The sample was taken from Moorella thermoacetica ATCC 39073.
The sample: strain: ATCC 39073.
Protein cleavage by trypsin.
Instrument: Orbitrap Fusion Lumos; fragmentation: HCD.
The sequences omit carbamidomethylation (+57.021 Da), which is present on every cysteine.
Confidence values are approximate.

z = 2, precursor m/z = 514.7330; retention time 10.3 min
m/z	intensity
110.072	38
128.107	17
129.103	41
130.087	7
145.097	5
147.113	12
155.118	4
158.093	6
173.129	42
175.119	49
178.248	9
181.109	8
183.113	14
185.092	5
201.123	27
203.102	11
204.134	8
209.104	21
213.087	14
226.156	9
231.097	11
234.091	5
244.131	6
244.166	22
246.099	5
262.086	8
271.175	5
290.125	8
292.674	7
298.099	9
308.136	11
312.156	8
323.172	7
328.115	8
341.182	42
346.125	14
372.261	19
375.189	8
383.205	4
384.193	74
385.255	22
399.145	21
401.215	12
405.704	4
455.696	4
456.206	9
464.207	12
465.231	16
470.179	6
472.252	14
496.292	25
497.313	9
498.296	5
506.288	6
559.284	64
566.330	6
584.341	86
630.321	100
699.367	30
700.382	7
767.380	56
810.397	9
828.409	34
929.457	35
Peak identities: y1 +R at 175.119 | y3 +PE at 401.215 | y4 +A at 472.252 | y5 +S at 559.284 | y6 +A at 630.321 | y7 +H at 767.380 | y7++ at 384.193 | y8++ +C at 464.207 | b2 +TC at 262.086 | b3 +H at 399.145 | b4 +A at 470.179 | y1-NH3 at 158.093 | y3-H2O at 383.205 | y7-H2O++ at 375.189 | y8-NH3++ at 455.696 | a2 at 234.091 | imm. H at 110.072
Candidates, best first:
#1 TCHASAPER - 0.99
PTMs: only the fixed ones; Molecular formula: C40H65N15O15S; Precursor mass error: +0.9 ppm; Bonds covered: 7 of 8; Measured neutral mass: 1027.451 Da; Residues whose order the peaks leave open: P7-E8
Probably mixed in: VTEDPDKPK [z=2] - y1 at 147.113 | b2 at 201.123 | y2 at 244.166 | y3 at 372.261 | y5 at 584.341 | y6 at 699.367 | y7 at 828.409 | y8 at 929.457